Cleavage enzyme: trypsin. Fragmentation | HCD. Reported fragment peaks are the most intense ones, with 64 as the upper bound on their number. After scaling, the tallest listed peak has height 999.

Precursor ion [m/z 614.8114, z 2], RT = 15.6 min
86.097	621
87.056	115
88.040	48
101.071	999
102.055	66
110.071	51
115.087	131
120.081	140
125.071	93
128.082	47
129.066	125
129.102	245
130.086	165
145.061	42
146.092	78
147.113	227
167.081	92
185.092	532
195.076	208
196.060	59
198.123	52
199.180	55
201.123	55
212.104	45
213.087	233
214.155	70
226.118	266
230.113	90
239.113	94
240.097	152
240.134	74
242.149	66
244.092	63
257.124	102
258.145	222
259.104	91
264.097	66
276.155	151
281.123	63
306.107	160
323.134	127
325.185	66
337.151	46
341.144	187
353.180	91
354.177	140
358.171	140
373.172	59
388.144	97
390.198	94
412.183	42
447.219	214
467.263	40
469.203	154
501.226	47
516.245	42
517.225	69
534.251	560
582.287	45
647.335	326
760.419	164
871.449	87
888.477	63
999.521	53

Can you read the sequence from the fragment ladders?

Precursor at m/z 614.8114 and 2+, hence neutral mass 1227.608 Da.

y-ion series, C-terminus onward, starting at 19.018 (water plus a proton):
y1 147.113: +128.095 = K
y2 276.155: +129.042 = E
y3 390.198: +114.043 = N
y4 447.219: +57.021 = G
y5 534.251: +87.032 = S
y6 647.335: +113.084 = L/I
y7 760.419: +113.084 = L/I
y8 888.477: +128.058 = Q
Difference between MH+ and the last y ion: 340.14 = a stretch that the mass alone does not identify

b ladder as read from the N-terminus, with a proton (1.007) as the base:
b2 213.087: +212.080 = tentatively D + P, order unknown
b3 341.144: +128.057 = Q
b4 469.203: +128.059 = Q
b5 582.287: +113.084 = L/I

From these steps alone: [212.080 Da]QQLLSGNEK. Each L may be isoleucine.

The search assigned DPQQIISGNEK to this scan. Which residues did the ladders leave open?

DP accounts for the 212.080 gap (calc. 212.080).
Peptide mass: 1227.610 Da (calculated).

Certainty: 99%
Fragment assignments: 147.113 = y1+, 276.155 = y2+, 390.198 = y3+, 447.219 = y4+, 534.251 = y5+, 647.335 = y6+, 760.419 = y7+, 888.477 = y8+, 213.087 = b2+, 341.144 = b3+, 469.203 = b4+, 582.287 = b5+, 129.102 = y1-H2O+, 130.086 = y1-NH3+, 258.145 = y2-H2O+, 373.172 = y3-NH3+, 516.245 = y5-H2O+, 517.225 = y5-NH3+, 871.449 = y8-NH3+, 195.076 = b2-H2O+, 323.134 = b3-H2O+, 88.040 = a1+, 185.092 = a2+, 145.061 = internal SG, 198.123 = internal PQ-CO, 201.123 = internal IS, 214.155 = internal QI-CO, 226.118 = internal PQ, 242.149 = internal QI, 244.092 = internal NE, 257.124 = internal QQ, 259.104 = internal SGN, 354.177 = internal PQQ, 388.144 = internal SGNE, 467.263 = internal PQQI, 86.097 = imm. L/I, 87.056 = imm. N, 101.071 = imm. Q, 102.055 = imm. E